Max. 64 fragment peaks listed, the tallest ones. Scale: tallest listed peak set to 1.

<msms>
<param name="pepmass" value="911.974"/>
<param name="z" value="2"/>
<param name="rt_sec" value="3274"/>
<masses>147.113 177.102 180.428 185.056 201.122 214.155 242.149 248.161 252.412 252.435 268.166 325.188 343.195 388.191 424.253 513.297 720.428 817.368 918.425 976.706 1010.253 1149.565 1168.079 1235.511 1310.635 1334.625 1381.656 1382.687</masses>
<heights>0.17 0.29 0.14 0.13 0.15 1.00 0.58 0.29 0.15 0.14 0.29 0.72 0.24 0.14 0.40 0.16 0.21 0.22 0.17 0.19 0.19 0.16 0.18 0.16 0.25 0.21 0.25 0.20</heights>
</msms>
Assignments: {"a2": 214.155, "b3-18": 325.188, "b2": 242.149, "b4-18": 424.253, "y2": 248.161, "y11": 1310.635, "y12": 1381.656, "b3": 343.195, "y6": 720.428, "y1": 147.113, "b5": 513.297, "int TV": 201.122}
Best candidate: [Carbamidomethyl]-AITVASQTNC[Carbamidomethyl]PLYVTK [40%]; something else [60%]
Measured neutral mass: 1821.933 Da

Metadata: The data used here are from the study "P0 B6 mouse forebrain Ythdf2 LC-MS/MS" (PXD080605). The sample analysed here came from Mus musculus. Sample details: strain: C57BL/6; material: forebrain; time: postnatal day 0; genotype: Mettl14 conditional knockout (Nestin-Cre); treatment: IgG control pull-down; extract: co-immunoprecipitation, in-gel digest. The enzyme used for digestion was trypsin. Tandem mass spectra were obtained on Q Exactive Plus by means of HCD fragmentation.